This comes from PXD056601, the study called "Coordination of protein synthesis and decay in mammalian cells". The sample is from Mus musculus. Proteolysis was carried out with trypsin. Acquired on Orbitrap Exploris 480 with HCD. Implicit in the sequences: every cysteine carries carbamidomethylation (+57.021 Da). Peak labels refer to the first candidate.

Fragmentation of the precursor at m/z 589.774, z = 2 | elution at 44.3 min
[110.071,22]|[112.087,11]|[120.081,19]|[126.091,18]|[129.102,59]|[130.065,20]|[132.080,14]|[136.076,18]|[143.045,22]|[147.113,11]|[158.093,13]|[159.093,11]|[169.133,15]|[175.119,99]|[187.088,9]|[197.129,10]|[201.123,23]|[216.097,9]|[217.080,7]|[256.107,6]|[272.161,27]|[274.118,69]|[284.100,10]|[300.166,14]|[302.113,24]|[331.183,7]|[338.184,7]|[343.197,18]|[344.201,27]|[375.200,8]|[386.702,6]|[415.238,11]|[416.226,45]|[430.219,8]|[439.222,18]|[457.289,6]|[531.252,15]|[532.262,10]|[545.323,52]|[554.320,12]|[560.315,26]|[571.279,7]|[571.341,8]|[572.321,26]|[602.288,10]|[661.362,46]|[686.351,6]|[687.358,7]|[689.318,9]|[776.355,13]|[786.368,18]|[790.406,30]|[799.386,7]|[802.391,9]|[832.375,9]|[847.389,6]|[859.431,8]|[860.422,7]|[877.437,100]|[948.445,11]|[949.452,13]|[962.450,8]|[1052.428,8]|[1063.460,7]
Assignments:
112.09  imm(R-NH3)
158.09  y1-NH3
159.09  imm(W)
175.12  y1
217.08  internal SE
274.12  a2
284.10  b2-H2O
302.11  b2
331.18  y6++
375.20  y3
386.70  y7-H2O++
430.22  y8-H2O++
439.22  y8++
532.26  y9++
560.32  y5
661.36  y6
790.41  y7
859.43  y8-H2O
877.44  y8
Putative peptide: DWSETGKAER
Assignment confidence: 99%
Modified residues: none
Elemental formula: C49H75N15O19
Intensity explained: 42%
Bonds covered: 7 of 9
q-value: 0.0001
Taxon: Mus musculus
Order not fixed by the main ion series: G6-K7, A8-E9